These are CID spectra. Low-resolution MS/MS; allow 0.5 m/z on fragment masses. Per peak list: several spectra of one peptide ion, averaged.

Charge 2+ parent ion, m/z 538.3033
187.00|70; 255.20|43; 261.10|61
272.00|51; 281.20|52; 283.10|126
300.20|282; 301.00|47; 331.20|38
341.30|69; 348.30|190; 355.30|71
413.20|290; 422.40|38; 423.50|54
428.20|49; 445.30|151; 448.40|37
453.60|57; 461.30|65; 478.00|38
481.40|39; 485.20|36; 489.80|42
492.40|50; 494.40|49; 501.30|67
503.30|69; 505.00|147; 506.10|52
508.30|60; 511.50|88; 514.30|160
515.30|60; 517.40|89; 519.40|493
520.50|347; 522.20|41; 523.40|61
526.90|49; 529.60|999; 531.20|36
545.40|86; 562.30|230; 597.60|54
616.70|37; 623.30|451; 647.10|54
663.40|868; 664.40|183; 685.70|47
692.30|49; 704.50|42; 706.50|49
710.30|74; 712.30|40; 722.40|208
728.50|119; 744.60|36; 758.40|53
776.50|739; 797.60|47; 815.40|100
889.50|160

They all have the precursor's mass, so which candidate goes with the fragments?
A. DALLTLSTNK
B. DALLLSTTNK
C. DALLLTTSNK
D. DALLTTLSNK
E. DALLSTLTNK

Chosen: D (DALLTTLSNK).

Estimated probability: 99%
Peak assignments: 187.00 (b2) | 261.10 (y2) | 283.10 (b3-NH3) | 300.20 (b3) | 331.20 (y3-NH3) | 348.30 (y3) | 413.20 (b4) | 445.30 (y8++) | 461.30 (y4) | 514.30 (b5) | 515.30 (b5 M+1) | 529.60 (precursor-H2O++) | 545.40 (y5-NH3) | 562.30 (y5) | 663.40 (y6) | 664.40 (y6 M+1) | 728.50 (b7) | 758.40 (y7-H2O) | 776.50 (y7) | 815.40 (b8) | 889.50 (y8)